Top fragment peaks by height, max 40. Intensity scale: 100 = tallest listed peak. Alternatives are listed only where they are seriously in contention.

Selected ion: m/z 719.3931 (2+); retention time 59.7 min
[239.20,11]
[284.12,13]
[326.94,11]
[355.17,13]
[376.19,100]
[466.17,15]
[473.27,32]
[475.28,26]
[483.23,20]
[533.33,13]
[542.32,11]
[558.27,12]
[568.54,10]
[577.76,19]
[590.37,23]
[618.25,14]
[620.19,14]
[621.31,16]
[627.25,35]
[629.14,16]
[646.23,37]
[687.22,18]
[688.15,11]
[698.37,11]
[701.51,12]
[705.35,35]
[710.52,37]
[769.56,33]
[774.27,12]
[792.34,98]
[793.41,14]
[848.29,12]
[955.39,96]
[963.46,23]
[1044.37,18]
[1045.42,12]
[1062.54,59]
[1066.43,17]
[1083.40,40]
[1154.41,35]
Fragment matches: 376.19 = y1+; 475.28 = y2+; 590.37 = y3+; 705.35 = y4+; 792.34 = y5+; 955.39 = y6+; 1083.40 = y7+; 542.32 = y7++; 1154.41 = y8+; 577.76 = y8++; 627.25 = y9++; 284.12 = b3+; 355.17 = b4+; 483.23 = b5+; 646.23 = b6+; 848.29 = b8+; 963.46 = b9+; 1062.54 = b10+; 774.27 = y5-H2O+; 1066.43 = y7-NH3+; 533.33 = y7-H2O++; 466.17 = b5-NH3+; 1044.37 = b10-H2O+; 618.25 = a6+ or y9-H2O++; 710.52 = precursor-H2O++; 793.41 = y5+ isotope
Suggested sequence: IAVAQYSDDVK[+229.1629] 99%
Molecular formula: C61[13C]4H105N14[15N]O21; Precursor error: +0.2 ppm; Intensity explained: 79%; Bond coverage: 9 of 10; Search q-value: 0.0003; Source protein: Collagen alpha-3(VI) chain (COL6A3, P12111); Observed mass: 1436.772 Da

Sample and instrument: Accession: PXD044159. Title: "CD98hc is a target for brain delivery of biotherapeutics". The sample comes from Homo sapiens. Enzyme: trypsin. Fragmentation: CID; instrument: Orbitrap Fusion. Fragments were measured at unit resolution, so match them within 0.5 m/z.